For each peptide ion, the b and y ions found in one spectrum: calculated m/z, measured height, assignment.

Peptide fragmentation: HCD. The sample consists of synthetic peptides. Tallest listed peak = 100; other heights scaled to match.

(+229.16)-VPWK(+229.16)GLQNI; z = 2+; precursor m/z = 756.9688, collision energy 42
```text
  [132.102:2] <y1>
  [246.145:2] <y2>
  [329.239:100] <b1>
  [374.203:1] <y3>
  [426.291:5] <b2>
  [485.318:5] <b4^2+>
  [487.287:2] <y4>
  [513.829:10] <b5^2+>
  [570.371:5] <b6^2+>
  [592.853:2] <y8^2+>
  [612.371:5] <b3>
  [634.400:7] <b7^2+>
  [691.421:3] <b8^2+>
  [901.567:13] <y6>
  [1087.646:6] <y7>
  [1184.699:25] <y8>
```

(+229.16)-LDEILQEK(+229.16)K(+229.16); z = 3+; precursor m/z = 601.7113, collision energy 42
```text
  [343.254:26] <b1>
  [367.270:7] <y2^2+>
  [376.276:100] <y1>
  [458.281:27] <b2>
  [495.821:4] <y4^2+>
  [552.363:8] <y5^2+>
  [587.324:23] <b3>
  [608.905:4] <y6^2+>
  [673.426:12] <y7^2+>
  [700.408:17] <b4>
  [714.429:20] <b8^2+>
  [730.940:6] <y8^2+>
  [733.534:9] <y2>
  [813.492:9] <b5>
  [862.576:4] <y3>
  [990.635:5] <y4>
  [1070.593:4] <b7>
  [1103.719:8] <y5>
```

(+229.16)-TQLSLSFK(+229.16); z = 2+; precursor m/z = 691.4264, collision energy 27
```text
  [331.218:63] <b1>
  [376.276:80] <y1>
  [459.276:55] <b2>
  [523.344:34] <y2>
  [572.361:74] <b3>
  [610.376:79] <y3>
  [659.393:66] <b4>
  [723.460:49] <y4>
  [772.477:57] <b5>
  [810.492:100] <y5>
  [859.509:32] <b6>
  [923.576:30] <y6>
  [1006.577:21] <b7>
  [1051.635:48] <y7>
```

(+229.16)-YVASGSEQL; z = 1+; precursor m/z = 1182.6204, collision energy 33
```text
  [260.160:5] <y2>
  [393.234:96] <b1>
  [492.302:100] <b2>
  [563.339:81] <b3>
  [650.371:47] <b4>
  [691.326:3] <y7>
  [707.393:31] <b5>
  [794.425:33] <b6>
  [923.467:51] <b7>
  [1051.526:33] <b8>
```

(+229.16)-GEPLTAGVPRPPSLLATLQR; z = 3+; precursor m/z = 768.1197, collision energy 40
```text
  [175.119:74] <y1>
  [287.192:29] <b1>
  [303.178:8] <y2>
  [416.234:92] <b2>
  [499.803:4] <y9^2+>
  [513.287:17] <b3>
  [517.309:7] <y4>
  [548.330:29] <y10^2+>
  [588.346:12] <y5>
  [604.353:21] <b10^2+>
  [626.371:34] <b4>
  [652.880:2] <b11^2+>
  [674.907:14] <y12^2+>
  [701.430:12] <y6>
  [724.441:3] <y13^2+>
  [727.419:27] <b5>
  [744.922:12] <b13^2+>
  [752.952:7] <y14^2+>
  [788.470:10] <y15^2+>
  [798.456:24] <b6>
  [801.464:29] <b14^2+>
  [814.515:10] <y7>
  [838.994:9] <y16^2+>
  [855.477:82] <b7>
  [858.006:20] <b15^2+>
  [893.525:22] <b16^2+>
  [895.536:4] <y17^2+>
  [901.547:13] <y8>
  [944.049:77] <b17^2+>
  [954.546:36] <b8>
  [998.599:28] <y9>
  [1000.591:8] <b18^2+>
  [1008.584:6] <y19^2+>
  [1051.599:14] <b9>
  [1064.620:15] <b19^2+>
  [1095.652:100] <y10>
  [1207.700:2] <b10>
  [1348.806:3] <y12>
  [1601.921:3] <b14>
```

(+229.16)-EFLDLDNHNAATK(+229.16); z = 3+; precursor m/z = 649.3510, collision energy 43
```text
  [359.213:97] <b1>
  [376.276:82] <y1>
  [435.753:3] <y6^2+>
  [477.323:81] <y2>
  [506.281:59] <b2>
  [548.361:61] <y3>
  [607.306:5] <b8^2+>
  [619.398:65] <y4>
  [664.328:2] <b9^2+>
  [733.441:32] <y5>
  [734.392:100] <b4>
  [847.476:13] <b5>
  [870.500:1] <y6>
  [962.503:50] <b6>
  [1076.546:21] <b7>
```

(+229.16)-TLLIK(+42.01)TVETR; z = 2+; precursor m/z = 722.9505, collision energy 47
```text
  [175.119:64] <y1>
  [276.167:89] <y2>
  [331.218:76] <b1>
  [405.209:6] <y3>
  [444.302:91] <b2>
  [504.278:7] <y4>
  [557.386:100] <b3>
  [605.325:9] <y5>
  [670.470:39] <b4>
  [775.431:9] <y6>
  [840.576:14] <b5>
  [888.515:6] <y7>
  [941.623:2] <b6>
  [1001.599:4] <y8>
  [1114.683:3] <y9>
```

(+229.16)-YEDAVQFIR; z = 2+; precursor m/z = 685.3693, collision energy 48
```text
  [175.119:61] <y1>
  [288.203:9] <y2>
  [393.234:18] <b1>
  [435.271:8] <y3>
  [522.276:16] <b2>
  [563.330:4] <y4>
  [637.303:100] <b3>
  [662.398:3] <y5>
  [708.340:70] <b4>
  [733.436:27] <y6>
  [807.409:27] <b5>
  [848.462:5] <y7>
  [935.467:8] <b6>
  [977.505:3] <y8>
```

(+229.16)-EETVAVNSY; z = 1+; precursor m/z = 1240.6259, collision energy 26
```text
  [359.213:5] <b1>
  [488.255:13] <b2>
  [589.303:23] <b3>
  [688.371:60] <b4>
  [759.409:87] <b5>
  [858.477:100] <b6>
  [972.520:41] <b7>
  [1059.552:27] <b8>
```

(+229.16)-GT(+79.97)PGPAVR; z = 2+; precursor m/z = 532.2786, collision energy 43
```text
  [175.119:77] <y1>
  [274.187:6] <y2>
  [287.192:17] <b1>
  [345.224:2] <y3>
  [442.277:8] <y4>
  [468.206:10] <b2>
  [499.299:5] <y5>
  [596.352:100] <y6>
  [622.280:13] <b4>
```

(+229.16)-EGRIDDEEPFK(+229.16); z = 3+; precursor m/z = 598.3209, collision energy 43
```text
  [286.671:30] <b3^2+>
  [310.702:7] <y3^2+>
  [343.213:3] <b4^2+>
  [359.213:15] <b1>
  [376.276:77] <y1>
  [400.727:78] <b5^2+>
  [416.234:9] <b2>
  [458.240:100] <b6^2+>
  [522.762:24] <b7^2+>
  [523.344:60] <y2>
  [572.335:5] <b3>
  [587.283:17] <b8^2+>
  [620.397:81] <y3>
  [635.809:11] <b9^2+>
  [689.364:2] <y9^2+>
  [709.344:2] <b10^2+>
  [717.875:7] <y10^2+>
  [749.440:5] <y4>
  [800.446:8] <b5>
  [878.482:8] <y5>
  [915.473:16] <b6>
  [993.509:4] <y6>
  [1044.516:6] <b7>
  [1108.536:2] <y7>
  [1173.558:6] <b8>
```

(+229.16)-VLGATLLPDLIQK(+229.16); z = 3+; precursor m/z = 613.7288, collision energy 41
```text
  [329.239:22] <b1>
  [376.276:54] <y1>
  [442.323:15] <b2>
  [471.795:4] <y6^2+>
  [499.344:17] <b3>
  [504.334:90] <y2>
  [570.381:36] <b4>
  [617.418:33] <y3>
  [671.429:100] <b5>
  [730.502:16] <y4>
  [784.513:60] <b6>
  [845.529:10] <y5>
  [897.597:25] <b7>
  [942.582:30] <y6>
  [1055.666:1] <y7>
  [1109.677:6] <b9>
```

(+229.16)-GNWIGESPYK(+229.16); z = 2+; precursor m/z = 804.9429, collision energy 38
```text
  [287.192:32] <b1>
  [376.276:91] <y1>
  [401.235:97] <b2>
  [539.339:11] <y2>
  [587.314:100] <b3>
  [636.392:90] <y3>
  [700.398:46] <b4>
  [723.424:54] <y4>
  [757.419:23] <b5>
  [852.466:8] <y5>
  [886.462:47] <b6>
  [909.488:55] <y6>
  [973.494:26] <b7>
  [1022.572:16] <y7>
  [1208.651:5] <y8>
  [1233.610:4] <b9>
  [1322.694:2] <y9>
```

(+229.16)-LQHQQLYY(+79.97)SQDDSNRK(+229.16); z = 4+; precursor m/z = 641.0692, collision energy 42
```text
  [266.692:2] <y2^2+>
  [304.690:19] <b3^2+>
  [323.714:2] <y3^2+>
  [343.254:36] <b1>
  [367.230:48] <y4^2+>
  [368.719:65] <b4^2+>
  [376.276:30] <y1>
  [424.743:41] <y5^2+>
  [432.748:44] <b5^2+>
  [471.313:100] <b2>
  [482.256:7] <y6^2+>
  [489.290:11] <b6^2+>
  [546.286:7] <y7^2+>
  [570.822:2] <b7^2+>
  [589.802:23] <y8^2+>
  [608.372:53] <b3>
  [711.317:16] <y9^2+>
  [733.452:6] <y4>
  [736.430:13] <b4>
  [792.848:17] <y10^2+>
  [848.479:3] <y5>
  [849.390:11] <y11^2+>
  [864.489:4] <b5>
  [963.506:2] <y6>
  [1178.596:2] <y8>
```